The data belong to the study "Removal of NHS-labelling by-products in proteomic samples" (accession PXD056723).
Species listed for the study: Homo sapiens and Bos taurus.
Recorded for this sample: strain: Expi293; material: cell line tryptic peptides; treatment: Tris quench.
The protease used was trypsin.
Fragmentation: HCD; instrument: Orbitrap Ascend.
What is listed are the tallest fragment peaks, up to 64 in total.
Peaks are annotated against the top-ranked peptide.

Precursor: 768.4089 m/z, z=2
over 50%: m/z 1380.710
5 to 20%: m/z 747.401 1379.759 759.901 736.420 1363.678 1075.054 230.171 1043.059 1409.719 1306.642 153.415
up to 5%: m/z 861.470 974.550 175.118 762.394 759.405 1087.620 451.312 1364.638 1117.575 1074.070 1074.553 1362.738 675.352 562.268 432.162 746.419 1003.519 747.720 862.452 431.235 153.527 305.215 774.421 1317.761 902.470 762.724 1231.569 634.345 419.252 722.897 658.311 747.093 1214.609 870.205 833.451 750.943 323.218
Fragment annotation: 175.118 [y_1], 562.268 [y_4], 675.352 [y_5], 774.421 [y_6], 902.470 [y_7], 1003.519 [y_8], 1117.575 [y_9], 419.252 [b_1], 634.345 [b_3], 762.394 [b_4], 861.470 [b_5], 974.550 [b_6], 1087.620 [b_7], 432.162 [y_3-17], 759.405 [prec-18(2+)], 759.901 [prec-17(2+)]
Peptide call: (tmtpro)-NNTQVLINC(cam)R
Estimated confidence: 99%
Molecular formula: C57[13C]7H111N19[15N]2O20S
Precursor error: -11.6 ppm
Explained intensity: 21%